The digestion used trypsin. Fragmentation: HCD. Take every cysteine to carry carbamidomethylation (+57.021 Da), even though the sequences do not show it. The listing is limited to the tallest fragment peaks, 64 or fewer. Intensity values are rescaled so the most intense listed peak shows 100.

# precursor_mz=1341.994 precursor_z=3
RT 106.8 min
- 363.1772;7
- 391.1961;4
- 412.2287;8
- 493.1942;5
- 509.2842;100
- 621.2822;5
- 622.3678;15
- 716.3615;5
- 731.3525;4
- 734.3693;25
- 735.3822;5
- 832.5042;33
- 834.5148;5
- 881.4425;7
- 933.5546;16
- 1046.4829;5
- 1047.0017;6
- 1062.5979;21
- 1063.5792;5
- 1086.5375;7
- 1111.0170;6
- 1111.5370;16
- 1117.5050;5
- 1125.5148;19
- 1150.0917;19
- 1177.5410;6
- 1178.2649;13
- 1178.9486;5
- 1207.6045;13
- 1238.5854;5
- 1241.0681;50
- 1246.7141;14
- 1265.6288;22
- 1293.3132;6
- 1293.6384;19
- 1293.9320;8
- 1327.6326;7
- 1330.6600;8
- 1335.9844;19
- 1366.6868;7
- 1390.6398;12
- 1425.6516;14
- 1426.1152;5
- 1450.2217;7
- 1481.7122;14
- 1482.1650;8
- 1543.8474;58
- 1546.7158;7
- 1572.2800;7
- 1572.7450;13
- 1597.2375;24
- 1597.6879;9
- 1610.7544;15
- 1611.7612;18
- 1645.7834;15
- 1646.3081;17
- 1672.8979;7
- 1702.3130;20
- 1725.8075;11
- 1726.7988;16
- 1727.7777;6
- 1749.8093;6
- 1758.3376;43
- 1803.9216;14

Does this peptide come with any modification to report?
No modifications to list.

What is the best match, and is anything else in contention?
TEFDKLFEDLKEDDKTHEMEPAEAIETPLLPHQK
Conf.: 0.99

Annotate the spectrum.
{"int. PHQ": 363.1772, "int. FDK": 391.1961, "y3": 412.2287, "b4": 493.1942, "y4": 509.2842, "b5": 621.2822, "y5": 622.3678, "b6-H2O": 716.3615, "b6": 734.3693, "y7": 832.5042, "b7": 881.4425, "y8": 933.5546, "b17 2+": 1046.4829, "y9": 1062.5979, "b18 2+": 1111.0170, "b9": 1125.5148, "y20 2+": 1150.0917, "y21 2+": 1207.6045, "b10": 1238.5854, "b20 2+": 1241.0681, "y11": 1246.7141, "precursor-H2O 3+": 1335.9844, "b11": 1366.6868, "y25 2+": 1450.2217, "b25 2+": 1481.7122, "y14": 1543.8474, "y27 2+": 1572.2800, "b13": 1610.7544, "b13 iso1": 1611.7612, "y28 2+": 1645.7834, "y15": 1672.8979, "y29 2+": 1702.3130, "b14": 1725.8075, "b14 iso1": 1726.7988, "b30-NH3 2+": 1749.8093, "b30 2+": 1758.3376, "y16": 1803.9216}